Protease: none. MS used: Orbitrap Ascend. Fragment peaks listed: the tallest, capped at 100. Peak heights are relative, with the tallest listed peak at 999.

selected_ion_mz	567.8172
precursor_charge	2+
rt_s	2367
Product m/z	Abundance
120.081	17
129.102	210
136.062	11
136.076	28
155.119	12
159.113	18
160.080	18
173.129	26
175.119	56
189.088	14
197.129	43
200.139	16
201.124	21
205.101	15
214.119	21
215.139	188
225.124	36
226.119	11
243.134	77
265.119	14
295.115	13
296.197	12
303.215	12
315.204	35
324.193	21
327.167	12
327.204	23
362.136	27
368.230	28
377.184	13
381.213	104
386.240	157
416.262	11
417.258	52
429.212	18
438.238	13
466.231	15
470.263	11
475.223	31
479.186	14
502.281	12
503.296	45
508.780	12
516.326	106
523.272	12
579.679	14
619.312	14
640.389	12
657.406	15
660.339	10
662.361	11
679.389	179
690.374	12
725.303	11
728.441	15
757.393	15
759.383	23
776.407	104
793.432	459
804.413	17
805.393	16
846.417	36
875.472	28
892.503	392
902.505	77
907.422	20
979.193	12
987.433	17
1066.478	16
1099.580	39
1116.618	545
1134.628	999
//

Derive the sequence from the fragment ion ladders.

A precursor at m/z 567.8172 with charge 2+ means a neutral mass of 1133.620 Da.

y series read C-terminus first; origin at water plus a proton (19.018):
y1 175.119: +156.101 = R
y2 303.215: +128.096 = K
y3 417.258: +114.043 = N
y4 516.326: +99.068 = V
y5 679.389: +163.063 = Y
y6 793.432: +114.043 = N
y7 892.503: +99.071 = V
Mass difference, last y ion to MH+: 242.12 = a gap that fits E + L/I, or K + N (order open)

b series, read from the N-terminus, beginning at a proton (1.007):
b2 243.134: +242.127 = a gap that fits E + L/I, or K + N (order open)
b? 619.312: +376.178 = a stretch of undetermined residues

The steps fix [242.127]VNYVNKR, where a mass stands for residues that they leave open.

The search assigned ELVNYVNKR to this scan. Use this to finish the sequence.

The gap of 242.127 is EL, calculated 242.127.
Calculated mass 1133.619 Da; observed 1133.620 Da.

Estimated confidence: 99%
Fragment ions: 136.076 -> Imm-Y, 175.119 -> y1, 215.139 -> a2, 225.124 -> b2-H2O, 243.134 -> b2, 303.215 -> y2, 324.193 -> b3-H2O, 327.204 -> LVN internal, 377.184 -> VNY internal, 417.258 -> y3, 438.238 -> b4-H2O, 503.296 -> y8 2+, 516.326 -> y4, 619.312 -> b5, 662.361 -> y5-NH3, 679.389 -> y5, 776.407 -> y6-NH3, 793.432 -> y6, 875.472 -> y7-NH3, 892.503 -> y7, 1134.628 -> p
Another precursor seems to contribute: MTSSAQIIQR/2 at m/z 567.80, with 416.262 -> y3, 657.406 -> y5, 728.441 -> y6, 902.505 -> y8